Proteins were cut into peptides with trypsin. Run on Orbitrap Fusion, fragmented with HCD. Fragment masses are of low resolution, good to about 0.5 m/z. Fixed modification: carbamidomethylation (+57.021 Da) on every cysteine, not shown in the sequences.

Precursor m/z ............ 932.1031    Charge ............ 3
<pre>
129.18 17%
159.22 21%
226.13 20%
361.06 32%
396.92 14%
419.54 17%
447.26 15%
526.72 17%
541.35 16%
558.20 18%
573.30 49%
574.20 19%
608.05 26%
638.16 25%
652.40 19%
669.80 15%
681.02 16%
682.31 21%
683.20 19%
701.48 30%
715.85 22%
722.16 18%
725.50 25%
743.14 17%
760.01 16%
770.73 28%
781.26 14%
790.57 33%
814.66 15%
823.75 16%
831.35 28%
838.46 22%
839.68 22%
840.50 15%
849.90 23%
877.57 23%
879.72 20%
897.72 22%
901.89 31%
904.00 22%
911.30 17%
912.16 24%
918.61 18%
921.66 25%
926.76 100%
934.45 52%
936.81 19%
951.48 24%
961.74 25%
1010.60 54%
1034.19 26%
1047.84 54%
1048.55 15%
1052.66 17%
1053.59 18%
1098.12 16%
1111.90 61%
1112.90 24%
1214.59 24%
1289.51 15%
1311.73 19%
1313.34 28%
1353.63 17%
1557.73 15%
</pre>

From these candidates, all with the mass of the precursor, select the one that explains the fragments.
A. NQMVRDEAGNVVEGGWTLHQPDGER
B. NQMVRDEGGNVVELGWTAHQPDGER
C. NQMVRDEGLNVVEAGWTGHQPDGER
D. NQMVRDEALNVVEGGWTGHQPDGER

Result: A, NQMVRDEAGNVVEGGWTLHQPDGER.

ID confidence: 99%
Assigned peaks:
ion	m/z
immonium W	159.22
b2-NH3	226.13
y3	361.06
b10++	558.20
y5	573.30
y5 isotope	574.20
b11++	608.05
y6	701.48
b13++	722.16
y14++	790.57
b23+++ or y15-H2O++	831.35
y7	838.46
y16++	897.72
y8-NH3	934.45
y8	951.48
y18++	961.74
b19++	1047.84
y9	1052.66
b20++	1111.90
b11	1214.59